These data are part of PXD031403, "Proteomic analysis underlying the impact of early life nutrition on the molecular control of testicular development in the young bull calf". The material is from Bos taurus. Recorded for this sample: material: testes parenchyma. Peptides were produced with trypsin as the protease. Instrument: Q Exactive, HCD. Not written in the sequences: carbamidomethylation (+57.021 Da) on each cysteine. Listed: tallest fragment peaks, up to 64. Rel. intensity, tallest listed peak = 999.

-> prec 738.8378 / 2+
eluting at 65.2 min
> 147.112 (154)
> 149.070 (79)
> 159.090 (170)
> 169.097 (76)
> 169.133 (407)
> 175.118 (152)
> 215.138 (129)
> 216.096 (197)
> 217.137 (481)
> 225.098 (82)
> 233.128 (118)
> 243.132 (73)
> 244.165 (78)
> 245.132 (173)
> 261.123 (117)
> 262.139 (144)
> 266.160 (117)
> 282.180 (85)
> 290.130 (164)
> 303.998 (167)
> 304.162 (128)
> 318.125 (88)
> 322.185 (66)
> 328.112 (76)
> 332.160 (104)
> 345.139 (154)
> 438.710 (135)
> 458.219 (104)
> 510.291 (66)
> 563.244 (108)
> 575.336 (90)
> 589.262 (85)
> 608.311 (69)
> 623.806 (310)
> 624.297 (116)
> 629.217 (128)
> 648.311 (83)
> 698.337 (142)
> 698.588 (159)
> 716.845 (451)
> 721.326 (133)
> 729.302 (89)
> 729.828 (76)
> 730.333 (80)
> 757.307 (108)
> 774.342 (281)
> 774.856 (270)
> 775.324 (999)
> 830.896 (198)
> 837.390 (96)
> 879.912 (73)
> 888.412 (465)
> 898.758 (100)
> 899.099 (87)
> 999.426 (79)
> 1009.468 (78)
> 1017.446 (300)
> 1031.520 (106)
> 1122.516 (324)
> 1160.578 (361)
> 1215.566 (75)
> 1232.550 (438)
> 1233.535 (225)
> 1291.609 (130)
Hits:
1) LMSQELPDDWDK (firm)
Modifications: none
Elemental formula: C64H97N15O23S
Monoisotopic mass: 1475.6602 Da
Mass error: +0.5 ppm
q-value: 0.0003
From protein: Protein disulfide-isomerase (P4HB, P05307)
Protein's organism: Bos taurus
Measured neutral mass: 1475.661 Da
Order not fixed by the main ion series: L1-M2, P7-D8, D9-W10
Peak labels:
> 147.112 (154) "y1"
> 149.070 (79) "unassigned"
> 159.090 (170) "immonium W"
> 169.097 (76) "unassigned"
> 169.133 (407) "unassigned"
> 175.118 (152) "unassigned"
> 215.138 (129) "unassigned"
> 216.096 (197) "unassigned"
> 217.137 (481) "a2"
> 225.098 (82) "unassigned"
> 233.128 (118) "unassigned"
> 243.132 (73) "unassigned"
> 244.165 (78) "unassigned"
> 245.132 (173) "b2"
> 261.123 (117) "unassigned"
> 262.139 (144) "y2"
> 266.160 (117) "unassigned"
> 282.180 (85) "unassigned"
> 290.130 (164) "unassigned"
> 303.998 (167) "unassigned"
> 304.162 (128) "unassigned"
> 318.125 (88) "unassigned"
> 322.185 (66) "unassigned"
> 328.112 (76) "internal PDD"
> 332.160 (104) "b3"
> 345.139 (154) "internal SQE"
> 438.710 (135) "unassigned"
> 458.219 (104) "internal SQEL"
> 510.291 (66) "unassigned"
> 563.244 (108) "y4"
> 575.336 (90) "unassigned"
> 589.262 (85) "b5"
> 608.311 (69) "unassigned"
> 623.806 (310) "unassigned"
> 624.297 (116) "unassigned"
> 629.217 (128) "internal PDDWD"
> 648.311 (83) "unassigned"
> 698.337 (142) "unassigned"
> 698.588 (159) "unassigned"
> 716.845 (451) "unassigned"
> 721.326 (133) "unassigned"
> 729.302 (89) "unassigned"
> 729.828 (76) "prec-H2O++"
> 730.333 (80) "prec-NH3++"
> 757.307 (108) "y6-H2O"
> 774.342 (281) "unassigned"
> 774.856 (270) "unassigned"
> 775.324 (999) "y6"
> 830.896 (198) "unassigned"
> 837.390 (96) "unassigned"
> 879.912 (73) "unassigned"
> 888.412 (465) "y7"
> 898.758 (100) "unassigned"
> 899.099 (87) "unassigned"
> 999.426 (79) "y8-H2O"
> 1009.468 (78) "unassigned"
> 1017.446 (300) "y8"
> 1031.520 (106) "unassigned"
> 1122.516 (324) "unassigned"
> 1160.578 (361) "unassigned"
> 1215.566 (75) "unassigned"
> 1232.550 (438) "y10"
> 1233.535 (225) "unassigned"
> 1291.609 (130) "unassigned"